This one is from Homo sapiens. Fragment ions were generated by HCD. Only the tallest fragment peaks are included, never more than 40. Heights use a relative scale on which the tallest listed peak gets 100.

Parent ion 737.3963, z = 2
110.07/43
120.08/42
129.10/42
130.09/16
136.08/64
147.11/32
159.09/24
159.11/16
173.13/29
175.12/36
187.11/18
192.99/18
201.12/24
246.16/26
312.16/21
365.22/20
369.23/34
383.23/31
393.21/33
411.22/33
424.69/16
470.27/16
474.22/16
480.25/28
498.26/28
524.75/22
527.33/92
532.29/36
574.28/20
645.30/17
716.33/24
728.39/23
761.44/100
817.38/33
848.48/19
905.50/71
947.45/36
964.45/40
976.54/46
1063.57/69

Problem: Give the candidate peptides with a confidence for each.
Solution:
1) [Gln->pyro-Glu]-QLSVSAGSPHPAIAR | 0.99

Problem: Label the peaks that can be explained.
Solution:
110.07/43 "immonium H"
120.08/42 "?"
129.10/42 "?"
130.09/16 "?"
136.08/64 "?"
147.11/32 "?"
159.09/24 "?"
159.11/16 "internal SV-CO"
173.13/29 "internal LS-CO"
175.12/36 "y1"
187.11/18 "internal SV"
192.99/18 "?"
201.12/24 "internal LS"
246.16/26 "y2"
312.16/21 "b3"
365.22/20 "?"
369.23/34 "?"
383.23/31 "a4"
393.21/33 "b4-H2O"
411.22/33 "b4"
424.69/16 "?"
470.27/16 "?"
474.22/16 "?"
480.25/28 "b5-H2O"
498.26/28 "b5"
524.75/22 "?"
527.33/92 "y5"
532.29/36 "y11++"
574.28/20 "?"
645.30/17 "?"
716.33/24 "?"
728.39/23 "precursor-H2O++"
761.44/100 "y7"
817.38/33 "?"
848.48/19 "y8"
905.50/71 "y9"
947.45/36 "b10"
964.45/40 "?"
976.54/46 "y10"
1063.57/69 "y11"

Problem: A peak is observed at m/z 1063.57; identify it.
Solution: The annotation at m/z 1063.57 is y11, which stands for the last 11 residues (SAGSPHPAIAR), charge 1+.